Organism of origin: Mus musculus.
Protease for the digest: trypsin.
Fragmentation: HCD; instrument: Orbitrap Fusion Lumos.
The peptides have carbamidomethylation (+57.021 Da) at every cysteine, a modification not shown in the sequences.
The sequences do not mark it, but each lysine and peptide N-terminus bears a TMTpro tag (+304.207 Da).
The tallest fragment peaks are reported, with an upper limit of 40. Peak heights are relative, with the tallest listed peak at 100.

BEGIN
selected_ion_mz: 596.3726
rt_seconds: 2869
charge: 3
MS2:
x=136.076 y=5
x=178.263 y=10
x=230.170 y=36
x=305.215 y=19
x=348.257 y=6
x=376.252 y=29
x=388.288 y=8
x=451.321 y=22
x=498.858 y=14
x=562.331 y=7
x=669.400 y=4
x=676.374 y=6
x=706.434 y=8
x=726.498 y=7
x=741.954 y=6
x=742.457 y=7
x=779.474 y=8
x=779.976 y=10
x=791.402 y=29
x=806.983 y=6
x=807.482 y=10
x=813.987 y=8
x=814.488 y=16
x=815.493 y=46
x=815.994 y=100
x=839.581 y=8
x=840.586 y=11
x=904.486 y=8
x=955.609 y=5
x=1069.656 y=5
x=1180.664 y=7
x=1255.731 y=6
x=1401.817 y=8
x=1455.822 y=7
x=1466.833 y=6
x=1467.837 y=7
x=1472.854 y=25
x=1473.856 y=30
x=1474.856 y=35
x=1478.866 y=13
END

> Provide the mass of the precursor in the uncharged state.
1786.096 Da, the result of (m/z minus 1.00728) times 3.

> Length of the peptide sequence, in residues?
It has 7 residues.

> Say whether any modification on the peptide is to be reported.
Negative.

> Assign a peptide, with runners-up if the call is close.
AWNDIKK
Posterior probability: 99%

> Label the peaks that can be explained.
451.321	y1
498.858	y3(2+)
706.434	y6(2+)
376.252	b1
562.331	b2
676.374	b3
791.402	b4
904.486	b5
348.257	a1
305.215	whole tag